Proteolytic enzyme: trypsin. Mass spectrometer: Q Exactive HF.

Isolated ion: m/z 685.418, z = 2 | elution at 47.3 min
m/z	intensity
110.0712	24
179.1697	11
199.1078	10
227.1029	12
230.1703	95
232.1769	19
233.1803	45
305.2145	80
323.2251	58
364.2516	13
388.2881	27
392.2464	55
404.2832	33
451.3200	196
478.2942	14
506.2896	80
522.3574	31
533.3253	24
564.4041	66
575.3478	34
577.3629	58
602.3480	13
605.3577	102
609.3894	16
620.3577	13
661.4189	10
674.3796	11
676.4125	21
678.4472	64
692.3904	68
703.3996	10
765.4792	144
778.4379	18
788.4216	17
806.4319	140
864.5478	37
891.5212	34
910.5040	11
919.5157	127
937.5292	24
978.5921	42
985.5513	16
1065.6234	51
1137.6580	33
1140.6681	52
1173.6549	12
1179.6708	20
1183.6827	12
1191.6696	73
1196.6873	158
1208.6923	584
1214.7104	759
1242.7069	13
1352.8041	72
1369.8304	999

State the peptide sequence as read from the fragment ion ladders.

Precursor m/z 685.418 at 2+ works out to 1368.821 Da neutral mass.

y series from the C-terminal end, starting value H2O + H+ (19.018):
y1 451.3200: +432.3022 = K(+304.21)
y2 564.4041: +113.0841 = L/I
y3 678.4472: +114.0431 = N
y4 765.4792: +87.0320 = S
y5 864.5478: +99.0686 = V
y6 978.5921: +114.0443 = N
Going from the last y ion to the whole peptide (MH+): 391.24 = S with the terminal +304.21

b-ion ladder, read starting at the N-terminus, from a single proton (1.007):
b1 392.2464: +391.2391 = S with the terminal +304.21
b2 506.2896: +114.0432 = N
b3 605.3577: +99.0681 = V
b4 692.3904: +87.0327 = S
b5 806.4319: +114.0415 = N
b6 919.5157: +113.0838 = L/I
Spacing between the final b ion and MH+ minus water: 432.30 = K(+304.21)

Matched peptide: [+304.2071]-SNVSNLK[+304.2071]. Calculated mass: 1368.822 Da. The mass differences alone cannot distinguish L from I.

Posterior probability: 99%
Labelled peaks: {"305.2145": "whole tag", "364.2516": "a1", "392.2464": "b1", "451.3200": "y1", "478.2942": "a2", "506.2896": "b2", "564.4041": "y2", "577.3629": "a3", "605.3577": "b3", "661.4189": "y3-NH3", "674.3796": "b4-H2O", "676.4125": "parent-H2O++", "678.4472": "y3", "692.3904": "b4", "765.4792": "y4", "778.4379": "a5", "788.4216": "b5-H2O", "806.4319": "b5", "864.5478": "y5", "891.5212": "a6", "919.5157": "b6", "978.5921": "y6", "1369.8304": "parent"}